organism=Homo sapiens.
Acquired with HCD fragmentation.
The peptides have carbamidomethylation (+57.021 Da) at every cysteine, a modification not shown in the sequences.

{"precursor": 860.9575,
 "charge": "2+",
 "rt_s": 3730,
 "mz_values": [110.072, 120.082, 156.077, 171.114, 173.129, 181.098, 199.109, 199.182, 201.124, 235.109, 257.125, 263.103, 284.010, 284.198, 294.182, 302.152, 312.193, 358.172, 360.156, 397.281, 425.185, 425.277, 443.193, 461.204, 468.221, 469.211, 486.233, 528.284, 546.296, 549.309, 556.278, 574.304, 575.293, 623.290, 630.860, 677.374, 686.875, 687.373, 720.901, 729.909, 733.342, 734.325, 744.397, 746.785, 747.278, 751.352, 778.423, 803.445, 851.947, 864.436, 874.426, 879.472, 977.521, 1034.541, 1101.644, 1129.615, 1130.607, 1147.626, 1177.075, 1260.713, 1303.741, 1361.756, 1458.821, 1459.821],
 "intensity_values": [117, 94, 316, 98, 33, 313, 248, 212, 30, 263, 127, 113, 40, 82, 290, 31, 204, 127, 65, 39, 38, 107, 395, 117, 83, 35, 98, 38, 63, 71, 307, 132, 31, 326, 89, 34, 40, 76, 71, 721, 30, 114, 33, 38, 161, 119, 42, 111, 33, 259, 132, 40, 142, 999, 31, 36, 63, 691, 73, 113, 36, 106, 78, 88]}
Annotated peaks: 156.077 y1 +H, 257.125 y2 +T, 358.172 y3 +T, 486.233 y4 +Q, 623.290 y5 +H, 751.352 y6 +Q, 864.436 y7 +L, 977.521 y8 +L, 1034.541 y9 +G, 1147.626 y10 +L, 1260.713 y11 +I, 630.860 y11^2+, 1361.756 y12 +T, 1458.821 y13 +P, 729.909 y13^2+, 803.445 y14^2+ +F, 263.103 b2 +DF, 360.156 b3 +P, 461.204 b4 +T, 687.373 b6 +IL, 744.397 b7 +G, 468.221 y4-H2O, 469.211 y4-NH3, 733.342 y6-H2O, 734.325 y6-NH3, 1129.615 y10-H2O, 1130.607 y10-NH3, 720.901 y13-H2O^2+, 443.193 b4-H2O, 556.278 b5-H2O, 235.109 a2, 851.947 prec-H2O^2+, 171.114 int. LG, 181.098 int. PT-H2O, 199.109 int. PT, 284.198 int. ILG, 294.182 int. PTI-H2O, 312.193 int. PTI, 397.281 int. ILGL, 425.277 int. PTIL, 110.072 H immonium, 120.082 F immonium, 1459.821 y13 13C
Ranked matches:
  DFPTILGLLQHQTTH [99%]
PTMs: none; Mass error: +3.5 ppm; Share of listed intensity explained: 86%; Cleavages seen: 14 of 14; Organism: Homo sapiens; Precursor neutral mass: 1719.900 Da; Order taken from the database: none